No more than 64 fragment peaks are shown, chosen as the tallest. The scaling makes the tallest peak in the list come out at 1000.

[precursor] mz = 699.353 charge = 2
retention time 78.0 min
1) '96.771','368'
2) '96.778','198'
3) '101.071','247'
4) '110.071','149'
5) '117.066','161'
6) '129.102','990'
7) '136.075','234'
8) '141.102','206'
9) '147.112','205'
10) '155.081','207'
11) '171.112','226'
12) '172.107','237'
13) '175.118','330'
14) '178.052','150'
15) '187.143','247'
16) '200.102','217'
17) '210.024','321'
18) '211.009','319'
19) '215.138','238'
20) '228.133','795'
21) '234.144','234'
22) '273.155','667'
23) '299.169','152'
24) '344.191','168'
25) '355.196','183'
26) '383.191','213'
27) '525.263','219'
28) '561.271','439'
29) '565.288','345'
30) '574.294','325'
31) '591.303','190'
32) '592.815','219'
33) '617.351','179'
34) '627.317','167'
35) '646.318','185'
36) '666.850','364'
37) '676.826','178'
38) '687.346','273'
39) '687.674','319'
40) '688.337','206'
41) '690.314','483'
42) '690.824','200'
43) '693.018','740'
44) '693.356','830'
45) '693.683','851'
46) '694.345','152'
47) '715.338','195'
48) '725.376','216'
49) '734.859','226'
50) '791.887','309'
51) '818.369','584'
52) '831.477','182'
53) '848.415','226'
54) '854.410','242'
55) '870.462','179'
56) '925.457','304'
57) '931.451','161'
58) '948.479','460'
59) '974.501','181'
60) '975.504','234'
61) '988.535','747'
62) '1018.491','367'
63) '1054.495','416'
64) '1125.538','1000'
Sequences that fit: {"(cam)-SKAEAESLYQSK": "70%", "SK(cam)AEAESLYQSK": "20%", "anything else": "10%"}
Assigned peaks (top candidate):
1125.538 → y10
129.102 → y1-H2O
273.155 → b2
1054.495 → y9
1018.491 → b9-H2O
925.457 → y8
101.071 → Imm-Q
854.410 → y7
136.075 → Imm-Y
234.144 → y2
525.263 → y4
725.376 → y6
147.112 → y1
690.824 → parent-NH3++
344.191 → b3
627.317 → y11++
117.066 → a1

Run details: Conditions of this sample: organism: Synechococcus; treatment: cyanophage infection. Proteins were subjected to digestion with trypsin. Run on Q Exactive, fragmented with HCD.